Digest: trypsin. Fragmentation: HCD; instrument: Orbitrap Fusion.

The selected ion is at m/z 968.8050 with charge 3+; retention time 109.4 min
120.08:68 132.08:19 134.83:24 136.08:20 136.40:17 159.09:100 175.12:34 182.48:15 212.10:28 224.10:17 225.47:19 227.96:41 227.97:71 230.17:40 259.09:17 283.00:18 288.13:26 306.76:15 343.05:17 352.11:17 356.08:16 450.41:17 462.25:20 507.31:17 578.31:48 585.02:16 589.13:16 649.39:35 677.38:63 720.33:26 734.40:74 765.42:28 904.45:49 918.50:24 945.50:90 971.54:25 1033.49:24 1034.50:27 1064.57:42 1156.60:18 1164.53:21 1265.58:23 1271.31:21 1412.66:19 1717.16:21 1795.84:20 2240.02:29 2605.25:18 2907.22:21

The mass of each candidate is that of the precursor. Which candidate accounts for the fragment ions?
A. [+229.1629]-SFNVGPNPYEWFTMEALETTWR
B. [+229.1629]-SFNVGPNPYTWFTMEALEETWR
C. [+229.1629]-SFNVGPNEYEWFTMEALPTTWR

Candidate B. Tally of matched b and y ions: 6 for A, 12 for B and 6 for C.

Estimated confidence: confident
Labelled peaks: 159.09 immonium W; 945.50 b7; 734.40 b5; 120.08 immonium F; 677.38 b4; 904.45 y7; 578.31 b3; 230.17 cleaved tag; 649.39 a4; 175.12 y1; 212.10 int. PN; 1034.50 y8 iso1; 288.13 int. TW; 720.33 y5; 1033.49 y8; 1265.58 y10; 1164.53 y9; 462.25 y3; 136.08 immonium Y; 1412.66 y11; 259.09 int. EE